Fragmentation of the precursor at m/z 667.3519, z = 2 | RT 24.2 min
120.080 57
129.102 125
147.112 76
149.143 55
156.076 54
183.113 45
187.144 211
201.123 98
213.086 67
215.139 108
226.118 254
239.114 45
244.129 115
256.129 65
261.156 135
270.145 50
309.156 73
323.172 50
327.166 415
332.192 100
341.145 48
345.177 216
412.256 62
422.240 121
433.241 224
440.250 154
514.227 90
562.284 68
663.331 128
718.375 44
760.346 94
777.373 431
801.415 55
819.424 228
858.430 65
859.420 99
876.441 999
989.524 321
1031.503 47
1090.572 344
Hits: {"GSVTIVNTETANK": "99%"}
PTMs: none; Molecular formula: C55H96N16O22; Calculated monoisotopic mass: 1332.6885 Da; Intensity explained: 80%; Bonds covered: 10 of 12; Precursor neutral mass: 1332.689 Da; Order not fixed by the main ion series: G1-V3
Peak labels: y8 at 876.441; y7 at 777.373; b4-18 at 327.166; y10 at 1090.572; y9 at 989.524; b3-18 at 226.118; y4 at 433.241; b4 at 345.177; internal TI-28 at 187.144; b5-18 at 440.250; y2 at 261.156; y6 at 663.331; y1-18 at 129.102; b3 at 244.129; internal TI at 215.139; y3 at 332.192; y8-17 at 859.420; internal VT at 201.123; y7-17 at 760.346; y1 at 147.112; y5 at 562.284; y8-18 at 858.430; internal VT-18 at 183.113

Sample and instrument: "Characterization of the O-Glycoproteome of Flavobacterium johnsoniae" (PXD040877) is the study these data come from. Organism of origin: Flavobacterium johnsoniae UW101. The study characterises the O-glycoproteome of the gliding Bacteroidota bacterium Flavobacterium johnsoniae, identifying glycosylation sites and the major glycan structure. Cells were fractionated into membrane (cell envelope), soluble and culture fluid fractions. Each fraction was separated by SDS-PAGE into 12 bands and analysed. Experimental condition: strain: UW101; extract: SDS-PAGE gel bands, trypsin digest. Digestion of the proteins employed trypsin. Spectrometer: Orbitrap Fusion Lumos.